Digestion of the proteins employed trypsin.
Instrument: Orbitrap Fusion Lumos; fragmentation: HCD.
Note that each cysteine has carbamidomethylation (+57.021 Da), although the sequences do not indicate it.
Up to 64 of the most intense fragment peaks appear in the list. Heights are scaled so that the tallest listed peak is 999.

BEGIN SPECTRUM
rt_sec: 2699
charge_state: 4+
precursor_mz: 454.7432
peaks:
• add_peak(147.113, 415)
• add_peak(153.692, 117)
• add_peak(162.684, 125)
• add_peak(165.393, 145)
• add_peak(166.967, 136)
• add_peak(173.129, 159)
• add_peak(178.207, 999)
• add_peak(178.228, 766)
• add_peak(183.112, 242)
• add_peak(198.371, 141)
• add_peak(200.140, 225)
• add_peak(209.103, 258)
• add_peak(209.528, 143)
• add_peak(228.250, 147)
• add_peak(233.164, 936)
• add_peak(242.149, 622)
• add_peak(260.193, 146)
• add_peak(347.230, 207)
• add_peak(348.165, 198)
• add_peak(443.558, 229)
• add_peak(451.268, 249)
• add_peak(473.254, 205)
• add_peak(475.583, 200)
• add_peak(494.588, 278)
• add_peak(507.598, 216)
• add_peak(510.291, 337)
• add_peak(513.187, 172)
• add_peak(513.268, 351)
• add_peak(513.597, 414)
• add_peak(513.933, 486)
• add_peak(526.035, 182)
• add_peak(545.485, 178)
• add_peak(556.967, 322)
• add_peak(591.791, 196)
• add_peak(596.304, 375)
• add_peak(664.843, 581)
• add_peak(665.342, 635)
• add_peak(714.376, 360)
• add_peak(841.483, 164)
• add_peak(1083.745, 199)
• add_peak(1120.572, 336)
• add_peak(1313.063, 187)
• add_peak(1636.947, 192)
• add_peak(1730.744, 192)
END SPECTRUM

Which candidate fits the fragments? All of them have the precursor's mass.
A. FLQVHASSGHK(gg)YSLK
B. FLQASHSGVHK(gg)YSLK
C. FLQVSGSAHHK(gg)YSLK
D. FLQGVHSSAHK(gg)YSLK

Answer A: FLQVHASSGHK(gg)YSLK. Compare the matched b and y ions: 10 for A, 6 for B, 8 for C and 6 for D.

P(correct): 99%
Identified fragments: y1 147.113, a2 233.164, y2 260.193, y3 347.230, y11 3+ 443.558, y4 510.291, y14 3+ 556.967, y10 2+ 596.304, y11 2+ 664.843, y11 2+ isotope 665.342, y12 2+ 714.376, y9 1120.572